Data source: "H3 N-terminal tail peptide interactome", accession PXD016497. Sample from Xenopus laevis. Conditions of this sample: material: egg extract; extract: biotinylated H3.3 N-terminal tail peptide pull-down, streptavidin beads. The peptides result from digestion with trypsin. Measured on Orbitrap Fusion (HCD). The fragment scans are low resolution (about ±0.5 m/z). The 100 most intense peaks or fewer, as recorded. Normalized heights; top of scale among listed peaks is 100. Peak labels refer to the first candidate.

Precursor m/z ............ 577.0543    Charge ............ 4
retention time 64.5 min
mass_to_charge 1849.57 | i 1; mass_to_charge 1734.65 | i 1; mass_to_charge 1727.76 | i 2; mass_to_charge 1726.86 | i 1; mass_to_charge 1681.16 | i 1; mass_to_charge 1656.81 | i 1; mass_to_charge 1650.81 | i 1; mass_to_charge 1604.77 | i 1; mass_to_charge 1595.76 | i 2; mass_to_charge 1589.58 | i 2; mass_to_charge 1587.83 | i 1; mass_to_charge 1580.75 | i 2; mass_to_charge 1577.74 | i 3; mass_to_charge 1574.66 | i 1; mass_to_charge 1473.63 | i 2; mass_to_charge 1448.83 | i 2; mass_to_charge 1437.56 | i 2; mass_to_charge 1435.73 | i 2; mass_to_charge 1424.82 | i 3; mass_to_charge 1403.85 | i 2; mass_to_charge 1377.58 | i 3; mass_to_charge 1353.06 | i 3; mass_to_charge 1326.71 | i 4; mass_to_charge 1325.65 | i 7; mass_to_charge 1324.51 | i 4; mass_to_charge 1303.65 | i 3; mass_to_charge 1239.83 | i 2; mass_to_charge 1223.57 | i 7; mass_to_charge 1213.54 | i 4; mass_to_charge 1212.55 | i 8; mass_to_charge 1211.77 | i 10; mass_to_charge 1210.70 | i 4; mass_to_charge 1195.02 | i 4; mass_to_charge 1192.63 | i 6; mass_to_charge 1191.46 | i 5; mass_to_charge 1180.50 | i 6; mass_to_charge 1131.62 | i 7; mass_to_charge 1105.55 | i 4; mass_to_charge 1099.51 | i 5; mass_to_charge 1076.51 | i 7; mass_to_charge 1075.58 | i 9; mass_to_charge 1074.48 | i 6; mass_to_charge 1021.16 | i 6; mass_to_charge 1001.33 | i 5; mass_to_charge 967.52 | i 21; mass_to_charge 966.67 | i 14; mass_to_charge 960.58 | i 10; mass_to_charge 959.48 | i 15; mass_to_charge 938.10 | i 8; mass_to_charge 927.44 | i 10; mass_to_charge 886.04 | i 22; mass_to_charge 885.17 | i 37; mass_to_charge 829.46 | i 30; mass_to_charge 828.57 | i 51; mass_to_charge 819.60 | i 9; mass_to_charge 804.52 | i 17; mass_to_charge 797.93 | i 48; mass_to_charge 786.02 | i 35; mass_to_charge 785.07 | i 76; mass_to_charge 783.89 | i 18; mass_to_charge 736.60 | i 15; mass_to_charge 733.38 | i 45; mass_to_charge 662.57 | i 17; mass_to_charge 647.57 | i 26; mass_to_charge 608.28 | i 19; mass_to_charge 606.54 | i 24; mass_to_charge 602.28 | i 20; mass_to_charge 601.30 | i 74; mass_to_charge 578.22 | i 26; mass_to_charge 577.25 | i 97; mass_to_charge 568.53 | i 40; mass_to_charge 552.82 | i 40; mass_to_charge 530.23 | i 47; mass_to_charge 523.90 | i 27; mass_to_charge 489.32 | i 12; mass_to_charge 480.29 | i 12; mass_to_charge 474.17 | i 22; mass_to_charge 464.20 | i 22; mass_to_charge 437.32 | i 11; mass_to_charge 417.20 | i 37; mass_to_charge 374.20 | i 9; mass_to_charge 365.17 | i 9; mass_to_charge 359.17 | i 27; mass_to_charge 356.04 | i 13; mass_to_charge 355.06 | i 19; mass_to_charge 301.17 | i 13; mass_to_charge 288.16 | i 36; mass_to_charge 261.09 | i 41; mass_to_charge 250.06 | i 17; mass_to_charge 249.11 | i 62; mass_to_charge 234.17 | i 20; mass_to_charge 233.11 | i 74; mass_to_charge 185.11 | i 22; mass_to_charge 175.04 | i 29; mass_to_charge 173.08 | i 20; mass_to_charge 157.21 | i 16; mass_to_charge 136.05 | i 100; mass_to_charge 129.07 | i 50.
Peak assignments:
  175.04 y1
  288.16 y2
  359.17 y3
  474.17 y4
  959.48 y9
  480.29 y9++
  1074.48 y10
  1211.77 y11
  606.54 y11++
  1324.51 y12
  662.57 y12++
  736.60 y13++
  785.07 y14++
  523.90 y14+++
  828.57 y15++
  552.82 y15+++
  885.17 y16++
  966.67 y17++
  374.20 b3
  157.21 y1-H2O
  819.60 y15-H2O++
  249.11 a2
  136.05 imm. Y
  960.58 y9 iso1
Top candidate: LYPYLSPFLHDSGKNVDALR (firm, 99%)
PTMs: none; Formula: C107H161N27O30; Calculated monoisotopic mass: 2304.1903 Da; Share of listed intensity explained: 37%; Bonds covered: 13 of 19; Residues whose order the peaks leave open: L1-P3, S12-V16